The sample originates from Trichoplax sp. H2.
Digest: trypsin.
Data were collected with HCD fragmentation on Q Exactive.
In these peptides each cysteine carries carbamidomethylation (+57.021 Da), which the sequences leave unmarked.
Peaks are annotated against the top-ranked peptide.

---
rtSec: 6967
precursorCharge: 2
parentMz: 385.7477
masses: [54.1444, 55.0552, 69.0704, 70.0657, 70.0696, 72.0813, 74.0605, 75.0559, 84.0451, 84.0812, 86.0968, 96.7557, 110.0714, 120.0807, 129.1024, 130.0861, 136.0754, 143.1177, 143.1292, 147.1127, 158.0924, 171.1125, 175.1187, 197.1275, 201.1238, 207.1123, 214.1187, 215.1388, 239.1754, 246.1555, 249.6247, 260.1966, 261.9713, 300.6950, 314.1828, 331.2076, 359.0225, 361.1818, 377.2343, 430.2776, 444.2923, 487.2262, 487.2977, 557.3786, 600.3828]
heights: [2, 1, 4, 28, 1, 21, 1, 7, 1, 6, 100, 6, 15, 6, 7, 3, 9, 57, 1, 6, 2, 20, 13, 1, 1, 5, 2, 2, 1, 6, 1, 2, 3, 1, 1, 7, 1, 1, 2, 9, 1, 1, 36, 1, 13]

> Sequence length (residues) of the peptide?
The peptide is 8 residues long.

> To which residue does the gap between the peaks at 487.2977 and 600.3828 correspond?
The match is leucine or isoleucine (L/I): gap 113.0851, residue mass 113.0841.

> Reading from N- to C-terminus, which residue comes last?
Arginine [R].

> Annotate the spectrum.
86.0968 imm. L/I, 143.1177 a2, 487.2977 y5, 72.0813 imm. V, 171.1125 b2, 175.1187 y1, 600.3828 y6, 430.2776 y4, 331.2076 y3, 158.0924 y1-NH3, 377.2343 p-NH3^2+, 214.1187 int(GVG), 314.1828 y3-NH3, 300.6950 y6^2+

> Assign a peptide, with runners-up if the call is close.
GIIGVGVR
Confidence: 98%